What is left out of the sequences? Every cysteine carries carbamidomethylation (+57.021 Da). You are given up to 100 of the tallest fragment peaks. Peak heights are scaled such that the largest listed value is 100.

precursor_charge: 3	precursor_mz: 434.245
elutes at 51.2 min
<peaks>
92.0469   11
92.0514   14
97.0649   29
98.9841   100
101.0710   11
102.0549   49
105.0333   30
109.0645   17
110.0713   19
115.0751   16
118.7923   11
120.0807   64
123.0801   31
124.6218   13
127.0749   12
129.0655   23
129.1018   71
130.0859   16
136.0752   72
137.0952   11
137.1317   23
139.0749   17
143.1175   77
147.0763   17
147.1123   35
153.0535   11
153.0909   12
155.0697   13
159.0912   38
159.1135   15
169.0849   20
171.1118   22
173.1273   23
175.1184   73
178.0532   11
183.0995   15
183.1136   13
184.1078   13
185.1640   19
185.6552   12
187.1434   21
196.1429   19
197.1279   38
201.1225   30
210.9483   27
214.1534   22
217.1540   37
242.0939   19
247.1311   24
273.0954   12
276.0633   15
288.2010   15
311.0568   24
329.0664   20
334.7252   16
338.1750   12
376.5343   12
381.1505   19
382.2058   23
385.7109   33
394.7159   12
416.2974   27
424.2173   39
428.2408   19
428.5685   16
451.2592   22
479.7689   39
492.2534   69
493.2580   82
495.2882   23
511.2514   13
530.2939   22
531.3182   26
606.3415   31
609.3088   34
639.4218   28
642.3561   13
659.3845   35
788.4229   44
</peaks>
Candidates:
1) QLTGLEQDKLR: firm, 99%
Mods: none; Elemental formula: C55H97N17O19; Share of listed intensity explained: 24%; Backbone bonds with an ion: 9 of 10; Stretches of unproven order: Q1-L2
Fragment assignments:
101.0710 → a(1)
102.0549 → Imm-E
175.1184 → y(1)
214.1534 → a(2)
288.2010 → y(2)
382.2058 → b(4)-H2O
385.7109 → y(6)-H2O++
394.7159 → y(6)++
416.2974 → y(3)
428.2408 → parent-H2O+++
428.5685 → parent-NH3+++
451.2592 → y(7)++
479.7689 → y(8)++
495.2882 → b(5)-H2O
530.2939 → y(9)++
531.3182 → y(4)
659.3845 → y(5)
788.4229 → y(6)

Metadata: Metaproteomics of free-living bacterioplankton (0.2–3 µm) during a North Sea spring phytoplankton bloom, sampled at 7 am and 9 pm on three consecutive days to resolve semi-diurnal changes, plus single morning samples six days before and four days after to capture longer-term changes. Each filter was analysed in replicate by gel fractionation LC-MS/MS. Sample details: organism: bacterioplankton community (unclassified bacteria); material: seawater, 0.2-3 µm filter fraction (free-living bacteria); setting: coastal North Sea, 1 m depth, spring phytoplankton bloom; time: sampling day 7; time of day: 9 pm (late); fraction: gel slice 20. Protein cleavage by trypsin. Instrument: Q Exactive, HCD.